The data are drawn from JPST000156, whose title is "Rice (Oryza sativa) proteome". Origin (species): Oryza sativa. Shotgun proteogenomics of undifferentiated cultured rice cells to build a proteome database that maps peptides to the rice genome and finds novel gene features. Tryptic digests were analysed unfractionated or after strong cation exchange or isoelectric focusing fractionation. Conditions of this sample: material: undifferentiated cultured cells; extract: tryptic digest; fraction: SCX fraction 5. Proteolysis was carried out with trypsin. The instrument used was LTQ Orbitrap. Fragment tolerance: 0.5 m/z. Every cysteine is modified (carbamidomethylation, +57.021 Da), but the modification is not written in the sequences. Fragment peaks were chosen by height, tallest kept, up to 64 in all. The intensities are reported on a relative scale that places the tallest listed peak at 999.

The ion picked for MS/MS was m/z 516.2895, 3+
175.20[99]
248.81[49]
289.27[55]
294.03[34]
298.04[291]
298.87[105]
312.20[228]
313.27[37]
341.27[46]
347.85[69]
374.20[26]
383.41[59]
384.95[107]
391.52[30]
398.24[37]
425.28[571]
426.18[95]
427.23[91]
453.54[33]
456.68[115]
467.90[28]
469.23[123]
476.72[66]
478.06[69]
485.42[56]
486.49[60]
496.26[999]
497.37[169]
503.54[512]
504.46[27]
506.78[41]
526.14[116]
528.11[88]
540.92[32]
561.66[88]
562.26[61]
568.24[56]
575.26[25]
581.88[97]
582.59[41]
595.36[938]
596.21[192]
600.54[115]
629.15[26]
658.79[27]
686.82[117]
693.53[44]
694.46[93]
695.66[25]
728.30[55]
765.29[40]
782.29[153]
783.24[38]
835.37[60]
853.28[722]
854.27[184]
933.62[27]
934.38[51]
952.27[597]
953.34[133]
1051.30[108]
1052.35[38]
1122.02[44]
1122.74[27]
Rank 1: [Gln->pyro-Glu]-QLCKPGDAVVALHR
Match probability: 99%
Other possibilities: none in contention
Chemical formula: C67H111N21O19S
Intensity explained: 75%
Bond coverage: 9 of 13
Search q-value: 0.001
Observed mass: 1545.847 Da
Order taken from the database: Q1-C3, K4-P5, G6-D7
Ion assignments:
m/z 175.20: y1
m/z 312.20: y2
m/z 425.28: y3
m/z 496.26: y4
m/z 595.36: y5
m/z 298.04: y5 2+
m/z 694.46: y6
m/z 347.85: y6 2+
m/z 469.23: y9 2+
m/z 581.88: y11 2+
m/z 384.95: b3
m/z 782.29: b7
m/z 853.28: b8
m/z 952.27: b9
m/z 476.72: b9 2+
m/z 1051.30: b10
m/z 526.14: b10 2+
m/z 561.66: b11 2+
m/z 686.82: b13 2+
m/z 835.37: b8-H2O
m/z 934.38: b9-H2O
m/z 426.18: y3 isotope
m/z 497.37: y4 isotope
m/z 596.21: y5 isotope
m/z 695.66: y6 isotope
m/z 783.24: b7 isotope
m/z 854.27: b8 isotope
m/z 953.34: b9 isotope
m/z 1052.35: b10 isotope